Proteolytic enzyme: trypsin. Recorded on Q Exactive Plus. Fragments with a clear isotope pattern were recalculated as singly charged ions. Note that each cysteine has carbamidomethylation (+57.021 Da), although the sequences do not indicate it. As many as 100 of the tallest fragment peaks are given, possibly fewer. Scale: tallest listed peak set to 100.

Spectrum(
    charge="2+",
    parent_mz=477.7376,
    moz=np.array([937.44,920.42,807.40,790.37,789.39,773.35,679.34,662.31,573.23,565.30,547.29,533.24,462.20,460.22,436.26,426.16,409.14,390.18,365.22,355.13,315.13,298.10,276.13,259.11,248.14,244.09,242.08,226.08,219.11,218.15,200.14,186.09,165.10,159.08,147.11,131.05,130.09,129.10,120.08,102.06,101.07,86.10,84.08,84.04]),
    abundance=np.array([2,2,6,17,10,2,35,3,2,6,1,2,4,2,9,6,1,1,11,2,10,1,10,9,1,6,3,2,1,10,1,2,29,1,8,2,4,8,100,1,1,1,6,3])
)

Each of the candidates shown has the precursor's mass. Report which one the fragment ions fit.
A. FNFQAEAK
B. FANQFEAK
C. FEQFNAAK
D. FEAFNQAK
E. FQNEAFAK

E, namely FQNEAFAK.

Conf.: 0.99
Peak labels: 84.04 = immonium E-H2O | 84.08 = immonium K-NH3 | 101.07 = immonium Q | 102.06 = immonium E | 120.08 = immonium F | 129.10 = y1-H2O | 130.09 = y1-NH3 | 147.11 = y1 | 200.14 = y2-H2O | 218.15 = y2 | 219.11 = internal AF | 226.08 = internal NE-H2O | 244.09 = internal NE | 248.14 = a2 | 259.11 = b2-NH3 | 276.13 = b2 | 315.13 = internal NEA | 365.22 = y3 | 390.18 = b3 | 436.26 = y4 | 462.20 = internal NEAF | 547.29 = y5-H2O | 565.30 = y5 | 573.23 = b5-NH3 | 662.31 = y6-NH3 | 679.34 = y6 | 789.39 = y7-H2O | 790.37 = y7-NH3 | 807.40 = y7